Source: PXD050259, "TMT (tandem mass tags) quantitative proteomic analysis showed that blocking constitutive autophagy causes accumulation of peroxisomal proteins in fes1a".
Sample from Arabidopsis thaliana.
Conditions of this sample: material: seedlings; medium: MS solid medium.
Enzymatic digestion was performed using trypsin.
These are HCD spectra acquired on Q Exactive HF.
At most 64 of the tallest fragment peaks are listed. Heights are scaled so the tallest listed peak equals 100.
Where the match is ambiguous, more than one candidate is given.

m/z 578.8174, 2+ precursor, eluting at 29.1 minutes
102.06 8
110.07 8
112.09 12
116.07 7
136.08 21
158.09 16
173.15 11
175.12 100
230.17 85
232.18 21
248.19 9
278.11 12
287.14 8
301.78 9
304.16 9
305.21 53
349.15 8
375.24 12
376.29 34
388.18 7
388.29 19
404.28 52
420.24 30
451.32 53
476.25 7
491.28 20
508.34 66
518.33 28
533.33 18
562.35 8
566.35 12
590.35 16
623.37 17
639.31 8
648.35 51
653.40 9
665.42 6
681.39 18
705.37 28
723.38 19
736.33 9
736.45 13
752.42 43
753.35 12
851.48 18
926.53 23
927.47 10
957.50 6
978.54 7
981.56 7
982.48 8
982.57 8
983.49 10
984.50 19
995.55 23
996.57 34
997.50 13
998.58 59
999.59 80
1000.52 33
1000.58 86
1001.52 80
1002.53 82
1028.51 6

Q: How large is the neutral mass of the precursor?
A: That works out to 1155.620 Da: (m/z − 1.00728) × 2.

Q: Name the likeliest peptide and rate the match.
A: [TMTpro]-VNYATER 99%

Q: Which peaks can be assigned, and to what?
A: 175.12 y1 | 304.16 y2 | 476.25 y4 | 639.31 y5 | 753.35 y6 | 404.28 b1 | 518.33 b2 | 681.39 b3 | 158.09 y1-17 | 287.14 y2-17 | 388.18 y3-17 | 736.33 y6-17 | 376.29 a1 | 653.40 a3 | 349.15 int(NYA) | 102.06 Imm-E | 112.09 Imm-R-17 | 136.08 Imm-Y | 305.21 whole tag

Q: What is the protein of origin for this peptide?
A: Glycine-rich RNA-binding protein 5, mitochondrial (RBG5, Q9C909), residues 106 to 112 (shared; other genes: 4).

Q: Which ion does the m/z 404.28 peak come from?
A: What appears at m/z 404.28 is b1, namely the first residue (V), charge 1+.

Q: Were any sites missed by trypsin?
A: Missed cleavages: none.

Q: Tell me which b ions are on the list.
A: b1, b2 and b3.